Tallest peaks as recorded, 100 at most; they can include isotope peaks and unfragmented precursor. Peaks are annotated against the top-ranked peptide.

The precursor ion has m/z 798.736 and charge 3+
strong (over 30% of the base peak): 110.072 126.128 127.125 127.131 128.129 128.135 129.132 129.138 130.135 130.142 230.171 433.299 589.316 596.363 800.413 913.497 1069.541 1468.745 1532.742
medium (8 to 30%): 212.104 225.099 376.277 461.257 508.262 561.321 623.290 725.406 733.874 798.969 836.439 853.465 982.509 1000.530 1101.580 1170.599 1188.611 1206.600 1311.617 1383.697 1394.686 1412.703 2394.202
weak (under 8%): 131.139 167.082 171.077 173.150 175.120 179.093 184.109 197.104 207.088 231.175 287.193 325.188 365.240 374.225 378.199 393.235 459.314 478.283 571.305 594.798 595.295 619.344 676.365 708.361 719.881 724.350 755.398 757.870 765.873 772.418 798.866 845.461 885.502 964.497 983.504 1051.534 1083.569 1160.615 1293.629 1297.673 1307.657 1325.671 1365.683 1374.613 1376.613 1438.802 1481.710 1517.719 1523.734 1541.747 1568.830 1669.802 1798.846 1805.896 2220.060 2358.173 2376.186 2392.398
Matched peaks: 376.277 (y1 +K[TMT6plex]), 433.299 (y2 +G), 596.363 (y3 +Y), 725.406 (y4 +E), 853.465 (y5 +Q), 982.509 (y6 +E), 1069.541 (y7 +S), 1206.600 (y8 +H), 1293.629 (y9 +S), 1394.686 (y10 +T), 1481.710 (y11 +S), 1805.896 (y14 +PNL), 287.193 (b1 +[TMT6plex]-G), 374.225 (b2 +S), 461.257 (b3 +S), 589.316 (b4 +Q), 800.413 (b6 +PN), 913.497 (b7 +L), 1000.530 (b8 +S), 1101.580 (b9 +T), 1188.611 (b10 +S), 1325.671 (b11 +H), 1412.703 (b12 +S), 1541.747 (b13 +E), 1669.802 (b14 +Q), 1798.846 (b15 +E), 836.439 (y5-17), 964.497 (y6-18), 1051.534 (y7-18), 594.798 (y8-18^2), 595.295 (y8-17^2), 571.305 (b4-18), 1083.569 (b9-18), 1170.599 (b10-18), 1307.657 (b11-18), 1523.734 (b13-18), 561.321 (a4), 772.418 (a6), 885.502 (a7), 1160.615 (a10), 1297.673 (a11), 2394.202 (prec), 184.109 (int PN-28), 197.104 (int SH-28), 207.088 (int SH-18), 212.104 (int PN), 225.099 (int SH), 325.188 (int PNL), 110.072 (Imm-H), 230.171 (intact tag), 126.128 (reporter), 127.125 (reporter), 127.131 (reporter), 128.129 (reporter), 128.135 (reporter), 129.132 (reporter), 129.138 (reporter), 130.135 (reporter), 130.142 (reporter), 131.139 (reporter), 231.175 (intact tag M+1), 983.504 (y6 M+1)
Likeliest peptide: [TMT6plex]-GSSQPNLSTSHSEQEYGK[TMT6plex]
Posterior probability: 99%
Modifications: a TMT 6/10/11-plex tag on the N-terminus and a TMT 6/10/11-plex tag on K18; Elemental formula: C95[13C]8H162N26[15N]2O37; Backbone bonds with an ion: 16 of 17; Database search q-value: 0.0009; Species: Homo sapiens; Neutral mass: 2393.186 Da; Stretches of unproven order: P5-N6

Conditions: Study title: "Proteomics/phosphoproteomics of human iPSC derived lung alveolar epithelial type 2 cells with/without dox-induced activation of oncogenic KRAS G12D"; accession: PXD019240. The biological material was derived from Homo sapiens. Sample details: strain: iPSC line with NKX2-1 GFP and SFTPC tdTomato reporters; material: iPSC-derived alveolar epithelial type 2 cells; genotype: doxycycline-inducible KRAS G12D in AAVS1; extract: whole proteome; tmt mix: doxycycline vs vehicle. enzyme=trypsin. Instrument used: Q Exactive HF-X. Processing: isotope clusters collapsed and converted to charge 1; other peaks left as measured.